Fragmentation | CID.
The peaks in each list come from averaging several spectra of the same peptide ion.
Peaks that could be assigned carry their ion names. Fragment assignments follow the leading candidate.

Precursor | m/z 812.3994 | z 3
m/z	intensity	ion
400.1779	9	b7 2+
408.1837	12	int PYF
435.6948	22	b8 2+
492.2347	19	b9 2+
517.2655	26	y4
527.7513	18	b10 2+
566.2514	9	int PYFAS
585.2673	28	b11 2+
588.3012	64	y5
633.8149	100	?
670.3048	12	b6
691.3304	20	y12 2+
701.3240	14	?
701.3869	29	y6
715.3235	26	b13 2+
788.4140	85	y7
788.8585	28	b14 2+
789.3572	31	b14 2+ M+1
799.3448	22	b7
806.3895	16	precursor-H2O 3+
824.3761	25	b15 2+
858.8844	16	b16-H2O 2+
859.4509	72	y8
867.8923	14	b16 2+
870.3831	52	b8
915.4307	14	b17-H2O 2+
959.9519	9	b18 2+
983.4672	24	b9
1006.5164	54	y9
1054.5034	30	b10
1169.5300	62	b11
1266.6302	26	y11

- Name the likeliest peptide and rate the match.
  DRPTAEEALADPYFASLANVER, confident

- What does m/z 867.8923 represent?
  The ion b16 2+ gives the peak at m/z 867.8923; it corresponds to the first 16 residues (DRPTAEEALADPYFAS), charge 2+.

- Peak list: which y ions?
  y4, y5, y6, y7, y8, y9, y11 and y12.

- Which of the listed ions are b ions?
  b6, b7, b8, b9, b10, b11, b13, b14, b15, b16 and b18.